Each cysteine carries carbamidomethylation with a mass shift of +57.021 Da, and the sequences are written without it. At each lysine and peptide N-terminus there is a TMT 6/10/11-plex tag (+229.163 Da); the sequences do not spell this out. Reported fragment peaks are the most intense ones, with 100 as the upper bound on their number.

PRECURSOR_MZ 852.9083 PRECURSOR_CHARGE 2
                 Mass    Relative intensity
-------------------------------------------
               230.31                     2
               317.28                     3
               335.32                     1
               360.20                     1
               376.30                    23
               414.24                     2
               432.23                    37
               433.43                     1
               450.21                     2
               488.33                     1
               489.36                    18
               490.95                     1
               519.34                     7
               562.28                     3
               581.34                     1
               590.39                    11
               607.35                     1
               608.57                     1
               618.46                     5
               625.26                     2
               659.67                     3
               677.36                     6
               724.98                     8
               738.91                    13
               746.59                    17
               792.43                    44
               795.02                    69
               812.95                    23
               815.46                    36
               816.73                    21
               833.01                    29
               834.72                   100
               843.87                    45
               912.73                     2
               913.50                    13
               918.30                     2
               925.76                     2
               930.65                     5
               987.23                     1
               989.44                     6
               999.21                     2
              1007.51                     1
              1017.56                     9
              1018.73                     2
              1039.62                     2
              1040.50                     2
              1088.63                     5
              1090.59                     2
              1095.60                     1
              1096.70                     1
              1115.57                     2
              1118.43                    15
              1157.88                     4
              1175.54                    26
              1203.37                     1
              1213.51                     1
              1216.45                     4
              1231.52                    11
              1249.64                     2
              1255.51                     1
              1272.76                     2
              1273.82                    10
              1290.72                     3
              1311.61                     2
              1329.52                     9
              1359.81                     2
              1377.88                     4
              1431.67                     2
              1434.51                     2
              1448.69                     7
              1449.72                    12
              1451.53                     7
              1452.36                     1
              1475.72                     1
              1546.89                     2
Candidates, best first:
  SDSASDS[+79.9663]QEIK (0.99)
Modifications: phosphorylation on S7 | Calculated monoisotopic mass: 1703.8021 Da | Mass error: -0.0 ppm | Bonds covered: 10 of 10 | Protein: Glycylpeptide N-tetradecanoyltransferase 2 (NMT2, O60551) | Protein positions: 66-76 | Neutral mass: 1703.802 Da | Order not shown by the fragments: none
Identified fragments:
  317.28 b1
  376.30 y1
  432.23 b2
  489.36 y2
  519.34 b3
  562.28 a4
  590.39 b4
  618.46 y3
  677.36 b5
  746.59 y4
  792.43 b6
  815.46 y5-H3PO4
  843.87 precursor-H2O 2+
  913.50 y5
  930.65 y6-H3PO4
  989.44 b8-H3PO4
  1017.56 y7-H3PO4
  1018.73 y7-H3PO4 isotope
  1088.63 y8-H3PO4
  1115.57 y7
  1118.43 b9-H3PO4
  1175.54 y9-H3PO4
  1216.45 b9
  1231.52 b10-H3PO4
  1273.82 y9
  1290.72 y10-H3PO4
  1311.61 b10-H2O
  1329.52 b10

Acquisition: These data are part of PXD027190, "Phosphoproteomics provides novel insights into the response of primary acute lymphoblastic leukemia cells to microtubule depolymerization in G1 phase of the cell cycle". Species: Homo sapiens. The study asks which protein expression and phosphorylation changes follow microtubule depolymerization by vincristine in G1-phase primary acute lymphoblastic leukemia cells. Elutriated G1 cells were treated with vehicle or vincristine for 12 h, with or without palbociclib pretreatment to block death induction, in biological triplicate and measured by TMT-multiplexed phosphoproteomics and total proteomics. RIPA lysis, FASP trypsin/LysC digestion, TMT10-plex labelling, TiO2 and Fe-NTA phosphopeptide enrichment, basic pH RP fractionation into 18 super-fractions, nanoLC C18, Orbitrap Fusion Lumos SPS-MS3. Enzyme used for proteolysis: trypsin. The instrument was Orbitrap Fusion Lumos. Expect fragment mass errors of up to 0.5 m/z.